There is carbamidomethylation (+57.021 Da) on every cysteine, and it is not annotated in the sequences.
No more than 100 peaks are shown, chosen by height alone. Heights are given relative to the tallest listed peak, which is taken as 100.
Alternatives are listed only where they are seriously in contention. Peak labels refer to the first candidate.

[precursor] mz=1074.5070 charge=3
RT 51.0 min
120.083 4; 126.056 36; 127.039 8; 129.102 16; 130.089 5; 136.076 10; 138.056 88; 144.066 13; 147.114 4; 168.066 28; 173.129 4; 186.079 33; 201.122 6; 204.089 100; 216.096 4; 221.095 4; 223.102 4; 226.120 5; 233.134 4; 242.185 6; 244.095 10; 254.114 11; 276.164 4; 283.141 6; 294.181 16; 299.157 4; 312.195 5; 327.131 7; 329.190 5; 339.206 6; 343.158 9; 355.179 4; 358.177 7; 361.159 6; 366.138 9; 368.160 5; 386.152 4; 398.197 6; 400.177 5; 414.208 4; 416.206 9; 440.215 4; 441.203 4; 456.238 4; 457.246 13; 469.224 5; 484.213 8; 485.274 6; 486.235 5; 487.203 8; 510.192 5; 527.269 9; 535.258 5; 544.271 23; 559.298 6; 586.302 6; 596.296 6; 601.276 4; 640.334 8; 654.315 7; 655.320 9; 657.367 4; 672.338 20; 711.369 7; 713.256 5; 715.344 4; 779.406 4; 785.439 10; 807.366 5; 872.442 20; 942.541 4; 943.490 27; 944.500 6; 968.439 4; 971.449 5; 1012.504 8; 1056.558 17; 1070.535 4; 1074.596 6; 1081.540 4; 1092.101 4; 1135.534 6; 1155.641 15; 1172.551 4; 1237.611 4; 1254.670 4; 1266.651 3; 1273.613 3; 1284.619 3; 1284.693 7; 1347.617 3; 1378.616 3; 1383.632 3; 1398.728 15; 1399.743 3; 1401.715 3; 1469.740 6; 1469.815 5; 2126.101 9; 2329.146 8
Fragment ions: 147.114 y1 | 294.181 y2 | 457.246 y3 | 544.271 y4 | 672.338 y5 | 872.442 y7 | 943.490 y8 | 1056.558 y9 | 1155.641 y10 | 1284.693 y11 | 1398.728 y12 | 1469.740 y13 | 242.185 b2 | 485.274 b4 | 657.367 b6 | 486.235 b9++ | 1070.535 b10 | 1254.670 b12 | 129.102 y1-H2O | 130.089 y1-NH3 | 440.215 y3-NH3 | 654.315 y5-H2O | 655.320 y5-NH3 | 1266.651 y11-H2O | 339.206 b3-NH3 | 640.334 b6-NH3 | 711.369 b7-NH3 | 527.269 b10-NH3++ | 138.056 HexNAc fragment | 144.066 HexNAc fragment | 168.066 HexNAc-2H2O | 186.079 HexNAc-H2O | 204.089 HexNAc | 366.138 HexHexNAc | 2126.101 Y0 | 2329.146 Y1 | 173.129 internal-SI-CO | 201.122 internal-SI | 216.096 internal-QS | 244.095 internal-NE | 120.083 immonium F | 136.076 immonium Y | 944.500 y8 iso1 | 1399.743 y12 iso1
Hits:
#1 LKN[Glycan:HexNAc3Hex3]ETAANEVLASIQSYFK	strong, 90%
Modifications: an N-glycan of composition HexNAc3Hex3 on N3; Elemental formula: C137H221N27O61; Monoisotopic mass: 3220.5021 Da; Mass error: -0.9 ppm; Backbone bonds with an ion: 14 of 18; Source protein: Ectonucleoside triphosphate diphosphohydrolase 3 (ENTPD3, G1SZ11); Protein positions: 147-165; Observed mass: 3220.499 Da; Residues the ladder does not order: L1-K2, N3-E4, T5-A6, S13-I14

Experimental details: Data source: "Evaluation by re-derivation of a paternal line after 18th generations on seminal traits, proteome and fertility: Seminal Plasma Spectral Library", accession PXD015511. The origin of the sample is Oryctolagus cuniculus. Recorded for this sample: strain: paternal line R; material: seminal plasma; extract: 1D SDS-PAGE gel slices, in-gel trypsin digest. Proteins were digested with trypsin. MS instrument: TripleTOF 5600.